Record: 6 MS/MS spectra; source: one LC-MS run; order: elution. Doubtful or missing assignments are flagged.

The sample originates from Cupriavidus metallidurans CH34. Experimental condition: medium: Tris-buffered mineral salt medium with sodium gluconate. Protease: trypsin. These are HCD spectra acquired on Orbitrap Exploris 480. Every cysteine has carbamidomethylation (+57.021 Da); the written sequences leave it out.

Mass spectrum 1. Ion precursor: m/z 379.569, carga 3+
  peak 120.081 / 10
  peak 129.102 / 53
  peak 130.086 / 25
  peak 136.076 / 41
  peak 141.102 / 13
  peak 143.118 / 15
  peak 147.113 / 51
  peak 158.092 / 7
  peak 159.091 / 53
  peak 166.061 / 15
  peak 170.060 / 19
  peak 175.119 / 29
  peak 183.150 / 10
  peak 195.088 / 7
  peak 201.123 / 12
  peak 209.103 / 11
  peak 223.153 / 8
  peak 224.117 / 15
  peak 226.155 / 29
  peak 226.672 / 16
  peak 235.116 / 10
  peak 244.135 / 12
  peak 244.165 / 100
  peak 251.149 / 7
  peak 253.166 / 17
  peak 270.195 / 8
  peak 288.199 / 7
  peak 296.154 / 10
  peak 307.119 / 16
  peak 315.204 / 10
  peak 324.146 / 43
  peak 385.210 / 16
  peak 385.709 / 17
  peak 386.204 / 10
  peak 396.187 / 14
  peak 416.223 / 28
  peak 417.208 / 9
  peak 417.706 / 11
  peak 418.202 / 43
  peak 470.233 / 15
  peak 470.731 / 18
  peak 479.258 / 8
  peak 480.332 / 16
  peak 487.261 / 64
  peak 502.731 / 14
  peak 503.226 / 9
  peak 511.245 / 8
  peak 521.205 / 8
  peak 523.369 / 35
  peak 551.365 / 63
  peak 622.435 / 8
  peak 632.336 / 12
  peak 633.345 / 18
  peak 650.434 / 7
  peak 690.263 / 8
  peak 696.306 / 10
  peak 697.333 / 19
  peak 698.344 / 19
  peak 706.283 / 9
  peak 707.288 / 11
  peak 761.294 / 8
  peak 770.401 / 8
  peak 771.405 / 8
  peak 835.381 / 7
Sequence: none found
Neutral mass: 1135.685 Da

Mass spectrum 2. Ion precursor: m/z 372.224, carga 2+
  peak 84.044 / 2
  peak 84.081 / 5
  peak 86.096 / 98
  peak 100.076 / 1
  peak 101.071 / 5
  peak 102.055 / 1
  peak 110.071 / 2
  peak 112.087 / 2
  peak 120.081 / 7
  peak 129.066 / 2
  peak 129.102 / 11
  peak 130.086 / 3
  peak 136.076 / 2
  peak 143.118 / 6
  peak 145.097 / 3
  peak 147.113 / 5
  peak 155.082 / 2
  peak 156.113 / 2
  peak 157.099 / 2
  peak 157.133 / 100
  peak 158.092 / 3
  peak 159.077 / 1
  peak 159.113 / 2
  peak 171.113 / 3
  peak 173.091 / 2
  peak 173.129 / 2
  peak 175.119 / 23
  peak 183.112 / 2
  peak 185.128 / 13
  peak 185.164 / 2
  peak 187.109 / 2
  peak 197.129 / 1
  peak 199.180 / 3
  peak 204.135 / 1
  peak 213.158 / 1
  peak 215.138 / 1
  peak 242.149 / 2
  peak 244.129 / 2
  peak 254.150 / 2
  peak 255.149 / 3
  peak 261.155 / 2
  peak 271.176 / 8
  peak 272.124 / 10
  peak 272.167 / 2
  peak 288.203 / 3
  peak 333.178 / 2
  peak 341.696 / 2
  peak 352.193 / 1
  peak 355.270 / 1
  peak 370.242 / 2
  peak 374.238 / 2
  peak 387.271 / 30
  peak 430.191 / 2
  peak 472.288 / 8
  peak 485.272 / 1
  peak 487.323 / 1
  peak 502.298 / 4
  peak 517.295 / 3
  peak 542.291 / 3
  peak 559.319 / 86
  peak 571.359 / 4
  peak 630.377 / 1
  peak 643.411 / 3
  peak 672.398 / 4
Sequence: AIGDVLR
Posterior probability: 95%
Next best: -
Modified residues: none
Formula: C32H58N10O10
Explained intensity: 78%
From protein: DUF934 domain-containing protein (Rmet_2815, Q1LJI8)
Neutral mass: 742.433 Da
Marked peaks:
  peak 84.044 / 2 <n/a>
  peak 84.081 / 5 <n/a>
  peak 86.096 / 98 <immonium L/I>
  peak 100.076 / 1 <n/a>
  peak 101.071 / 5 <n/a>
  peak 102.055 / 1 <n/a>
  peak 110.071 / 2 <n/a>
  peak 112.087 / 2 <immonium R-17>
  peak 120.081 / 7 <n/a>
  peak 129.066 / 2 <n/a>
  peak 129.102 / 11 <n/a>
  peak 130.086 / 3 <n/a>
  peak 136.076 / 2 <n/a>
  peak 143.118 / 6 <int IG-28>
  peak 145.097 / 3 <n/a>
  peak 147.113 / 5 <n/a>
  peak 155.082 / 2 <n/a>
  peak 156.113 / 2 <n/a>
  peak 157.099 / 2 <n/a>
  peak 157.133 / 100 <a2>
  peak 158.092 / 3 <y1-17>
  peak 159.077 / 1 <n/a>
  peak 159.113 / 2 <n/a>
  peak 171.113 / 3 <int IG>
  peak 173.091 / 2 <n/a>
  peak 173.129 / 2 <n/a>
  peak 175.119 / 23 <y1>
  peak 183.112 / 2 <n/a>
  peak 185.128 / 13 <b2>
  peak 185.164 / 2 <int VL-28>
  peak 187.109 / 2 <n/a>
  peak 197.129 / 1 <n/a>
  peak 199.180 / 3 <n/a>
  peak 204.135 / 1 <n/a>
  peak 213.158 / 1 <int VL>
  peak 215.138 / 1 <n/a>
  peak 242.149 / 2 <b3>
  peak 244.129 / 2 <n/a>
  peak 254.150 / 2 <n/a>
  peak 255.149 / 3 <n/a>
  peak 261.155 / 2 <n/a>
  peak 271.176 / 8 <y2-17>
  peak 272.124 / 10 <int GDV>
  peak 272.167 / 2 <n/a>
  peak 288.203 / 3 <y2>
  peak 333.178 / 2 <n/a>
  peak 341.696 / 2 <n/a>
  peak 352.193 / 1 <n/a>
  peak 355.270 / 1 <n/a>
  peak 370.242 / 2 <y3-17>
  peak 374.238 / 2 <n/a>
  peak 387.271 / 30 <y3>
  peak 430.191 / 2 <n/a>
  peak 472.288 / 8 <n/a>
  peak 485.272 / 1 <y4-17>
  peak 487.323 / 1 <n/a>
  peak 502.298 / 4 <y4>
  peak 517.295 / 3 <n/a>
  peak 542.291 / 3 <y5-17>
  peak 559.319 / 86 <y5>
  peak 571.359 / 4 <n/a>
  peak 630.377 / 1 <n/a>
  peak 643.411 / 3 <n/a>
  peak 672.398 / 4 <y6>

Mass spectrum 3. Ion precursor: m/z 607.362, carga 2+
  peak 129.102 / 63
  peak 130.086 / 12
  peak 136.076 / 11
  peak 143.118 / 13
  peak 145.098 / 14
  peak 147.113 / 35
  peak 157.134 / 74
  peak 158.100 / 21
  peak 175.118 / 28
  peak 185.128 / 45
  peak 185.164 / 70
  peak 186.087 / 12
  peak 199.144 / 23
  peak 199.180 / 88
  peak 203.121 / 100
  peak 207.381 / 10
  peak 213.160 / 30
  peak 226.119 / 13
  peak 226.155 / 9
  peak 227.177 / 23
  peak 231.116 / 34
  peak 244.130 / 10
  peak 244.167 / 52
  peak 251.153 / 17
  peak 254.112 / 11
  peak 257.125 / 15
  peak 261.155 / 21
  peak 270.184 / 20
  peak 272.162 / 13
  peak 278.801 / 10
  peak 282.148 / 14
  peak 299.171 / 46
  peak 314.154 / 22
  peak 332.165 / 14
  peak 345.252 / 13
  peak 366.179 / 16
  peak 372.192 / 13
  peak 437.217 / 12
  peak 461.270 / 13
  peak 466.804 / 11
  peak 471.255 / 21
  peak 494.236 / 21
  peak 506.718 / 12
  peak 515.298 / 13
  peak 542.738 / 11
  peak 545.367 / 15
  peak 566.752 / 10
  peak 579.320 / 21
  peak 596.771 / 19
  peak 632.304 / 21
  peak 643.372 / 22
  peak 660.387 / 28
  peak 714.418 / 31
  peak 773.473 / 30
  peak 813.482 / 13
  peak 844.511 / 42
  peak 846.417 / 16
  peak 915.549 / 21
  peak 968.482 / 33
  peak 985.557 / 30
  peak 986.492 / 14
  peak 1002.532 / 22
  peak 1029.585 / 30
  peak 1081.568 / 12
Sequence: no peptide assigned
Neutral mass: 1212.709 Da

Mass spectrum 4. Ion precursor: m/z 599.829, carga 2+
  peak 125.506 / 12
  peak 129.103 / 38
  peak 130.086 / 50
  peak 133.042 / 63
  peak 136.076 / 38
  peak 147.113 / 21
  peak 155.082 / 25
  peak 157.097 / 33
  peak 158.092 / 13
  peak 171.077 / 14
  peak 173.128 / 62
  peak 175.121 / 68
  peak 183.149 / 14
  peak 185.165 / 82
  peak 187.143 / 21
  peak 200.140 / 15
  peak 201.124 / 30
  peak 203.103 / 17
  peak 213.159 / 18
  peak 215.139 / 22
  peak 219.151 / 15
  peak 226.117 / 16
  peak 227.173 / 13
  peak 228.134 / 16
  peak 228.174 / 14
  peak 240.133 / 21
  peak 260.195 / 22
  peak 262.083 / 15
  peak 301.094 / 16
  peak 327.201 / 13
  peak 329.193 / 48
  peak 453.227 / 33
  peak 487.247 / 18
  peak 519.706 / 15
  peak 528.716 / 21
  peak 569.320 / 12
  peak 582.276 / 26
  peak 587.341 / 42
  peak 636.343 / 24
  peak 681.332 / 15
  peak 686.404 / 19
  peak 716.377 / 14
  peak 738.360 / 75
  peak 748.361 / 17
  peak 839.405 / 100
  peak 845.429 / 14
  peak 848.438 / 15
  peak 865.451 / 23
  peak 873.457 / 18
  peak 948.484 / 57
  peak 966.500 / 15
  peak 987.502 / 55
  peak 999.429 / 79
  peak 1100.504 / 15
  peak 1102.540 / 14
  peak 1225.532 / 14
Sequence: no confident match
Neutral mass: 1197.643 Da

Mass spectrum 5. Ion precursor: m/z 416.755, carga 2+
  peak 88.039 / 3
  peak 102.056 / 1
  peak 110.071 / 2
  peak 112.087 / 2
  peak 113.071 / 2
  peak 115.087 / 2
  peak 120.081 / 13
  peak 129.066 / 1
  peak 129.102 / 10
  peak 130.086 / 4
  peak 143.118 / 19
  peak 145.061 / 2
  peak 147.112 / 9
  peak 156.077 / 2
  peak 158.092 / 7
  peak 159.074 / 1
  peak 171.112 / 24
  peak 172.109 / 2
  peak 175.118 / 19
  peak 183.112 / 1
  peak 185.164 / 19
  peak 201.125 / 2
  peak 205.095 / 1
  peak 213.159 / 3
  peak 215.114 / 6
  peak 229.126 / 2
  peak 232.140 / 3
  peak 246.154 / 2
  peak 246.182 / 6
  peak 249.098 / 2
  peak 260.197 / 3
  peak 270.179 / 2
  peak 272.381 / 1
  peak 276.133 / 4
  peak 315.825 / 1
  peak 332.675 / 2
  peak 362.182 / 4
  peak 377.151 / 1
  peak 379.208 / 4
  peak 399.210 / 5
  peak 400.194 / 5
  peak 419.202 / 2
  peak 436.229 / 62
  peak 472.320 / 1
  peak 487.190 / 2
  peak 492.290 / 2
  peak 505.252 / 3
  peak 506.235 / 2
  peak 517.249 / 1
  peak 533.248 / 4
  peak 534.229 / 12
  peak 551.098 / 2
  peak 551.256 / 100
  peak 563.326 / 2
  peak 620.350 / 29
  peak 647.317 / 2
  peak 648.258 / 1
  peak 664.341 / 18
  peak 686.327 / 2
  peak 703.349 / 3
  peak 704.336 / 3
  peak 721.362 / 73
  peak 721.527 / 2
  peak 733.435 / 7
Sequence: no peptide assigned
Neutral mass: 831.495 Da

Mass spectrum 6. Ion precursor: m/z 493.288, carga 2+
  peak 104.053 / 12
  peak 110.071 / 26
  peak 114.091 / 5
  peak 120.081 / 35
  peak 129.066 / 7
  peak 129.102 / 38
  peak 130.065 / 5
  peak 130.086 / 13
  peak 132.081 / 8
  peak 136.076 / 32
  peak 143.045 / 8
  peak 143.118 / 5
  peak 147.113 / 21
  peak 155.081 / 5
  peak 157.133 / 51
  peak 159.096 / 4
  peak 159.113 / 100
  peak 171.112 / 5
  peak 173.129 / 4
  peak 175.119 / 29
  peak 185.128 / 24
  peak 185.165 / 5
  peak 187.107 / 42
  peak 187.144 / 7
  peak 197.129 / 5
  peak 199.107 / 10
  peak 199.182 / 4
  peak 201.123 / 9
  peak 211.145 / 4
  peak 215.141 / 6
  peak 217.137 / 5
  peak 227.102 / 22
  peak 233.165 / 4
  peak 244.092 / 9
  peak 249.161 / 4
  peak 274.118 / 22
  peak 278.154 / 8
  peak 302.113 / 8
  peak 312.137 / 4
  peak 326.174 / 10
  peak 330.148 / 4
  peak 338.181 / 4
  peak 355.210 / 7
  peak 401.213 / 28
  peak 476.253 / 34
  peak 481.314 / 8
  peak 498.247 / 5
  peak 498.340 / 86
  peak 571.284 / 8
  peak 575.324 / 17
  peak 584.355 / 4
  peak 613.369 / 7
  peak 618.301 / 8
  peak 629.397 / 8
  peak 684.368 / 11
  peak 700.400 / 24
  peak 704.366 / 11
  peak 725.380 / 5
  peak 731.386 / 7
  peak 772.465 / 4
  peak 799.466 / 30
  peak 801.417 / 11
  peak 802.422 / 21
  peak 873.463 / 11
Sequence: SVVSDPLLR
Posterior probability: 90%
Next best: -
Modified residues: none
Formula: C43H76N12O14
Explained intensity: 33%
From protein: Fumarate hydratase (fumA, Q1LBZ5)
Neutral mass: 984.561 Da
Marked peaks:
  peak 104.053 / 12 <n/a>
  peak 110.071 / 26 <n/a>
  peak 114.091 / 5 <n/a>
  peak 120.081 / 35 <n/a>
  peak 129.066 / 7 <n/a>
  peak 129.102 / 38 <n/a>
  peak 130.065 / 5 <n/a>
  peak 130.086 / 13 <n/a>
  peak 132.081 / 8 <n/a>
  peak 136.076 / 32 <n/a>
  peak 143.045 / 8 <n/a>
  peak 143.118 / 5 <n/a>
  peak 147.113 / 21 <n/a>
  peak 155.081 / 5 <n/a>
  peak 157.133 / 51 <n/a>
  peak 159.096 / 4 <n/a>
  peak 159.113 / 100 <a2>
  peak 171.112 / 5 <n/a>
  peak 173.129 / 4 <n/a>
  peak 175.119 / 29 <y1>
  peak 185.128 / 24 <n/a>
  peak 185.165 / 5 <n/a>
  peak 187.107 / 42 <b2>
  peak 187.144 / 7 <n/a>
  peak 197.129 / 5 <n/a>
  peak 199.107 / 10 <n/a>
  peak 199.182 / 4 <n/a>
  peak 201.123 / 9 <n/a>
  peak 211.145 / 4 <n/a>
  peak 215.141 / 6 <n/a>
  peak 217.137 / 5 <n/a>
  peak 227.102 / 22 <n/a>
  peak 233.165 / 4 <n/a>
  peak 244.092 / 9 <n/a>
  peak 249.161 / 4 <n/a>
  peak 274.118 / 22 <n/a>
  peak 278.154 / 8 <n/a>
  peak 302.113 / 8 <n/a>
  peak 312.137 / 4 <n/a>
  peak 326.174 / 10 <n/a>
  peak 330.148 / 4 <n/a>
  peak 338.181 / 4 <n/a>
  peak 355.210 / 7 <n/a>
  peak 401.213 / 28 <n/a>
  peak 476.253 / 34 <n/a>
  peak 481.314 / 8 <y4-17>
  peak 498.247 / 5 <n/a>
  peak 498.340 / 86 <y4>
  peak 571.284 / 8 <n/a>
  peak 575.324 / 17 <n/a>
  peak 584.355 / 4 <n/a>
  peak 613.369 / 7 <y5>
  peak 618.301 / 8 <n/a>
  peak 629.397 / 8 <n/a>
  peak 684.368 / 11 <n/a>
  peak 700.400 / 24 <y6>
  peak 704.366 / 11 <n/a>
  peak 725.380 / 5 <n/a>
  peak 731.386 / 7 <n/a>
  peak 772.465 / 4 <n/a>
  peak 799.466 / 30 <y7>
  peak 801.417 / 11 <n/a>
  peak 802.422 / 21 <n/a>
  peak 873.463 / 11 <n/a>